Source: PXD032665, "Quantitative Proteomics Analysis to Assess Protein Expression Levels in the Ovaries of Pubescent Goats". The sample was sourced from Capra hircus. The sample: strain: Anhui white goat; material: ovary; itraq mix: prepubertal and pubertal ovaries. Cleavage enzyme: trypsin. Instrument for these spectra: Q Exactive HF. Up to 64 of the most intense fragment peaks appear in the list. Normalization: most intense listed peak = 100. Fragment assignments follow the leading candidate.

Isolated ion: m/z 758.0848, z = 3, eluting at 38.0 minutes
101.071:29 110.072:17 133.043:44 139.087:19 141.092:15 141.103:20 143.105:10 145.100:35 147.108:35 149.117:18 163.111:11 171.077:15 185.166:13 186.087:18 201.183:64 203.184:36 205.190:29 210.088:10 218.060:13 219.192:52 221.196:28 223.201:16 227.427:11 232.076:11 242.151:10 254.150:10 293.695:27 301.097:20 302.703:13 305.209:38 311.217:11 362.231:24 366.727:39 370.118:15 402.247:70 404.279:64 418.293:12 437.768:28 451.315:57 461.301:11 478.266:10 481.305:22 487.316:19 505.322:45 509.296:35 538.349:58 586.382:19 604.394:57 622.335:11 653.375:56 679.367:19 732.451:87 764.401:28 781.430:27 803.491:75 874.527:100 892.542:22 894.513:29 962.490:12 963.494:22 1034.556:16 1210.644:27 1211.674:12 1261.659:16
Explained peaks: Q immonium 101.071; C(cam) immonium 133.043; C(cam)G internal 218.060; AC(cam) internal 232.076; LQ internal 242.151; cleaved tag 305.209; b1 404.279; y1 451.315; b2-H2O 487.316; b2 505.322; y2 538.349; b3-H2O 586.382; b3 604.394; y3 653.375; b4 732.451; y4-NH3 764.401; y4 781.430; b5 803.491; b6 874.527; y5 894.513; b7 1034.556; b10-H2O 1261.659
First choice: (itraq8)-VTVQAAC(cam)GTSVLQDSK(itraq8) - 0.99
Chemical formula: C82[13C]14H166N26[15N]2O32S
Calculated monoisotopic mass: 2271.2354 Da
Mass error: -1.2 ppm
Cleavages seen: 12 of 15
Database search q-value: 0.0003
Source protein: Uncharacterized protein (A0A452DJM5)
Protein positions: 29-44
Measured neutral mass: 2271.233 Da
Order not shown by the fragments: G8-V11